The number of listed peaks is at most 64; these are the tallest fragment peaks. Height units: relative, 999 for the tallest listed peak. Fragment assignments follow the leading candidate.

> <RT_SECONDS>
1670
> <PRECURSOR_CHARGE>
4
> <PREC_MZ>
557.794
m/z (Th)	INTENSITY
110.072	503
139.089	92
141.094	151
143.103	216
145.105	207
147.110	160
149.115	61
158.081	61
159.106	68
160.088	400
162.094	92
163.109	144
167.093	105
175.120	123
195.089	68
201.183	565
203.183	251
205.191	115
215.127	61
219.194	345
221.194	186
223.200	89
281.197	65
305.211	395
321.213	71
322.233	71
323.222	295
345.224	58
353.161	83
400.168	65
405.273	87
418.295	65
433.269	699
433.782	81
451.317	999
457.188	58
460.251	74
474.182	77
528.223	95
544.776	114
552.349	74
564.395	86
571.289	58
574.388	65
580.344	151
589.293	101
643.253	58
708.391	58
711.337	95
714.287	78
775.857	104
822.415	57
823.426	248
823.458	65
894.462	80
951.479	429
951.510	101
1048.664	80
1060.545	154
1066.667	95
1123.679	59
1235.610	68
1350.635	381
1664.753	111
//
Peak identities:
451.32: y_1 +K[+304.2054]
564.40: y_2 +I
433.27: b_1 +[+304.2054]-Q
580.34: b_2 +F
708.39: b_3 +Q
823.43: b_4 +D
894.46: b_5 +A
951.48: b_6 +G
544.78: b_7++ +H
1235.61: b_8 +F
1350.64: b_9 +D
711.34: b_10++ +A
775.86: b_11++ +E
1664.75: b_12 +N
405.27: a_1
552.35: a_2
110.07: immonium H
305.21: cleaved tag
Best candidate: [+304.2054]-QFQDAGHFDAENIK[+304.2054] (prob. 99%)
PTMs: an iTRAQ 8-plex tag on the N-terminus and an iTRAQ 8-plex tag on K14
Formula: C85[13C]14H150N26[15N]2O30
Monoisotopic mass: 2227.1483 Da
Share of listed intensity explained: 45%
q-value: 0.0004
Protein's organism: Mus musculus
Precursor neutral mass: 2227.147 Da

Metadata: Sample organism: Mus musculus. Experimental condition: material: cultured fibroblast cells; time: 24 h treatment; medium: DMEM with 10% fetal bovine serum; mixed in run: normal NIH-3T3 and Ras-transformed NIH-3T3 cells treated with vehicle (DMSO), geldanamycin, PU-H71 or pochoxime A. Proteolysis was carried out with trypsin. Instrument used: TripleTOF 5600.